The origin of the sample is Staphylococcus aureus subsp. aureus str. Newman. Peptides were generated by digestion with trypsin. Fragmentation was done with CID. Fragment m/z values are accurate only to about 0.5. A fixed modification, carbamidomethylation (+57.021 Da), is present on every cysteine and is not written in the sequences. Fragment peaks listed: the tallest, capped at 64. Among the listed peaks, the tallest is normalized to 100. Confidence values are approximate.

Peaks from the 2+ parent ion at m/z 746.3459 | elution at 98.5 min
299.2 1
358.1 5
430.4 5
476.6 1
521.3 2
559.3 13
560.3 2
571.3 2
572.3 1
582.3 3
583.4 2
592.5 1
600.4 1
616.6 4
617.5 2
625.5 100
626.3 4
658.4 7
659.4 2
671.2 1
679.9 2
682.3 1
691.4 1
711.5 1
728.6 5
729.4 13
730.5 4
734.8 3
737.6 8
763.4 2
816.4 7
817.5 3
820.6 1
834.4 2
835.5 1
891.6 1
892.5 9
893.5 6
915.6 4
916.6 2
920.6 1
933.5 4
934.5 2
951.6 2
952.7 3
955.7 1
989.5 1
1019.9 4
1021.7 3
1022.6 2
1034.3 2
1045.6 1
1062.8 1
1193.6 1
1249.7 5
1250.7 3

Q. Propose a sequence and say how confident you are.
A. ELPMEYAVEMNR[Label:13C(6)15N(4)], 99%

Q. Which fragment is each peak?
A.
430.4 y3
559.3 y4
560.3 y4 isotope
582.3 b5-H2O
625.5 y10++
658.4 y5
659.4 y5 isotope
729.4 y6
730.5 y6 isotope
737.6 parent-H2O++
763.4 b6
816.4 b7-H2O
892.5 y7
893.5 y7 isotope
915.6 b8-H2O
916.6 b8-H2O isotope
933.5 b8
934.5 b8 isotope
1021.7 y8
1022.6 y8 isotope
1193.6 b10
1249.7 y10
1250.7 y10 isotope

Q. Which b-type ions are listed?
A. b6, b8 and b10.

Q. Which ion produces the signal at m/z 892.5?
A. The peak at m/z 892.5 belongs to y7, i.e. the last 7 residues (YAVEMNR), charge 1+.

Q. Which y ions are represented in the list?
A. y3, y4, y5, y6, y7, y8 and y10.